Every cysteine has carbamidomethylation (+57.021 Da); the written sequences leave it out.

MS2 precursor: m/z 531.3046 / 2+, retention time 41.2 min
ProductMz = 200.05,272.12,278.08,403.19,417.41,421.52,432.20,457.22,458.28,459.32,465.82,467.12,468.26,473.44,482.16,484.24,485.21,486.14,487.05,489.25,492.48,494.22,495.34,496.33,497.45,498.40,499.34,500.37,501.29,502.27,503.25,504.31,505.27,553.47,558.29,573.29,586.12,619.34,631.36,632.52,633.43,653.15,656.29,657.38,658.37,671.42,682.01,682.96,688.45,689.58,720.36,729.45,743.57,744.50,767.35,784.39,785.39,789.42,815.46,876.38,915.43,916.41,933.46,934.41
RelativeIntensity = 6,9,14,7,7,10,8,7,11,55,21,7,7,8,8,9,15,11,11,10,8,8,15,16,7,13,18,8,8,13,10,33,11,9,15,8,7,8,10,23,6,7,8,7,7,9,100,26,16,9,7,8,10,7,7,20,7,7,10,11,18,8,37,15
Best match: KGSGIDLIMK - very high, 99%
Molecular formula: C46H84N12O14S; Error: -0.4 ppm; Matched intensity: 27%; Bond coverage: 8 of 9; Protein match: Glycosomal membrane protein (TCDM_08155, V5D8S7); Organism: Trypanosoma cruzi; Measured neutral mass: 1060.595 Da; Order taken from the database: G4-I5
Assignments: 278.08 [y2]; 504.31 [y4]; 619.34 [y5]; 789.42 [y7]; 876.38 [y8]; 933.46 [y9]; 467.12 [y9++]; 558.29 [b6]; 671.42 [b7]; 784.39 [b8]; 915.43 [b9]; 767.35 [b8-NH3]; 458.28 [b9++ or y9-H2O++]; 505.27 [y4 isotope]; 785.39 [b8 isotope]; 934.41 [y9 isotope]

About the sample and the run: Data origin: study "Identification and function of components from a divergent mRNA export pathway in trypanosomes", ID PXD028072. The sample material stems from Trypanosoma cruzi Dm28c. The study looks for protein interactors of the mRNA export factors TcSub2 and TceIF4AIII in Trypanosoma cruzi, to find new parts of the trypanosome mRNA maturation and export machinery. Each bait purification is paired with a wild-type control purification. Recorded for this sample: strain: Dm28c; genotype: wild type. Cleavage enzyme: trypsin. Which instrument? LTQ Orbitrap XL ETD. Fragments were measured at unit resolution, so match them within 0.5 m/z.